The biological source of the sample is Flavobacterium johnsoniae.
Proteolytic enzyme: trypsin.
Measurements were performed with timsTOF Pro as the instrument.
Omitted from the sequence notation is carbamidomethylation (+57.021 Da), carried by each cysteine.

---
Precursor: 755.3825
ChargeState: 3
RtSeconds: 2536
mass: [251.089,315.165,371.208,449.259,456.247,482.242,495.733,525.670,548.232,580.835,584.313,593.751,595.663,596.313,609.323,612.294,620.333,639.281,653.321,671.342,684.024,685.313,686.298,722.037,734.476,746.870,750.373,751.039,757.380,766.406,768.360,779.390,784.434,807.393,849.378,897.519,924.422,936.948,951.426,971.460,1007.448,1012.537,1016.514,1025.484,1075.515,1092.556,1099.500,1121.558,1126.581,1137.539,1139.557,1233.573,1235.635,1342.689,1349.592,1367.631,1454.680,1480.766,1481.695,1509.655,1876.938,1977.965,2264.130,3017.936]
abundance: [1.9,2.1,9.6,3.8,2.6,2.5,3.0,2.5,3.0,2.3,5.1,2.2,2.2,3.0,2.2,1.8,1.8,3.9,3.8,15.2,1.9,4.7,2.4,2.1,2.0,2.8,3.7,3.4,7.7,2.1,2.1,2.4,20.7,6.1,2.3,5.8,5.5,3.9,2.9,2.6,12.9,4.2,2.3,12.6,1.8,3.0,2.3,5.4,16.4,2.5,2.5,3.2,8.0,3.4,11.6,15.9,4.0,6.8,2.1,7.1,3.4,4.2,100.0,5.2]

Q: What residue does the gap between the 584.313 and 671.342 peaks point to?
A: The gap comes to 87.029. The residue that fits is serine (S), residue mass 87.032.

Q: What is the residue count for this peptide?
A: 21 residues.

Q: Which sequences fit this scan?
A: TNATHNLDGTLNDLLSNVSHK, probability 0.99

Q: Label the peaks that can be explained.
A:
m/z 315.17: int. LSN
m/z 371.21: y3
m/z 449.26: y8^2
m/z 456.25: int. LNDL
m/z 584.31: y5
m/z 620.33: y11^2
m/z 639.28: b6
m/z 671.34: y6
m/z 766.41: y7-18
m/z 784.43: y7
m/z 849.38: b8-18
m/z 897.52: y8
m/z 924.42: b9
m/z 1007.45: b10-18
m/z 1012.54: y9
m/z 1016.51: y19-17^2
m/z 1025.48: b10
m/z 1126.58: y10
m/z 1349.59: b13-18
m/z 1367.63: b13
m/z 1876.94: y17
m/z 1977.97: y18
m/z 2264.13: precursor

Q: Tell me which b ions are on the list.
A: b6, b9, b10 and b13.

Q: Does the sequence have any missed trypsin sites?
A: No.

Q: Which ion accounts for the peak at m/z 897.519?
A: mz=897.519; ion=y8; description=the last 8 residues (LLSNVSHK), charge 1+

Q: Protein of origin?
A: Gas vesicle protein (Fjoh_1010, A5FL77), residues 64 to 84.